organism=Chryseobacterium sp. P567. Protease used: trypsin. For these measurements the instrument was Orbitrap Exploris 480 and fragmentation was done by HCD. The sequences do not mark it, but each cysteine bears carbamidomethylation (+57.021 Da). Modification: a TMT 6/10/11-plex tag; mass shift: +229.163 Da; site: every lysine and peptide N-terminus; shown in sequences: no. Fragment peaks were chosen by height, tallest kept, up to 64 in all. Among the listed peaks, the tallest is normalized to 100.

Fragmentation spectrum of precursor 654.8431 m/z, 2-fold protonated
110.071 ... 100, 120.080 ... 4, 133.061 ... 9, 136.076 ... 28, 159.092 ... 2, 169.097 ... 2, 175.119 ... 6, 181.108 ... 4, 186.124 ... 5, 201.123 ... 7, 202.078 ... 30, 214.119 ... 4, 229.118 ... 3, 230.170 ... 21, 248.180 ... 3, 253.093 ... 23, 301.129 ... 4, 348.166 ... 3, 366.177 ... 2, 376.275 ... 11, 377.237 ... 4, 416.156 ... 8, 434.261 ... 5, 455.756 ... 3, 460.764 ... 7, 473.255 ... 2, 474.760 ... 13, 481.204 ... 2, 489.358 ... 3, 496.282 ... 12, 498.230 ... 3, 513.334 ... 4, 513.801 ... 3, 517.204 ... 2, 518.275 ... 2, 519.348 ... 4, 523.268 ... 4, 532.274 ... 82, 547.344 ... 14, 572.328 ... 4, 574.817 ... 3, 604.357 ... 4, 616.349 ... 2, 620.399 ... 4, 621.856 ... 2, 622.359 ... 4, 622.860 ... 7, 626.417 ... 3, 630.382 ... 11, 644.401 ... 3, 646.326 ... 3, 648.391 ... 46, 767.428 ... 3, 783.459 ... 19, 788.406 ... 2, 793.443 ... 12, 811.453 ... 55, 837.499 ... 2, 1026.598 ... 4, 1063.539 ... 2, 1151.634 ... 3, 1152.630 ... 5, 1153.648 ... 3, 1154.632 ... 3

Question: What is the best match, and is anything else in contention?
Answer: FGLTYHDIN (99%)

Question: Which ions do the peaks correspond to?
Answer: 110.07 (imm(H)) | 120.08 (imm(F)) | 133.06 (y1) | 136.08 (imm(Y)) | 229.12 (y2-NH3) | 230.17 (cleaved tag) | 253.09 (int. HD) | 301.13 (int. YH) | 366.18 (int. HDI) | 377.24 (b1) | 416.16 (int. YHD) | 434.26 (b2) | 474.76 (b6^2+) | 481.20 (y4-NH3) | 498.23 (y4) | 517.20 (int. TYHD) | 519.35 (a3) | 523.27 (b7-H2O^2+) | 532.27 (b7^2+) | 547.34 (b3) | 620.40 (a4) | 630.38 (b4-H2O) | 646.33 (precursor-NH3^2+) | 648.39 (b4) | 783.46 (a5) | 793.44 (b5-H2O) | 811.45 (b5) | 1063.54 (b7)

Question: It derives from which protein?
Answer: alanine dehydrogenase (AOB46_03495, A0A0N0IYE5, Chryseobacterium indologenes), residues 385 to 393; it is shared, with other genes numbering 5.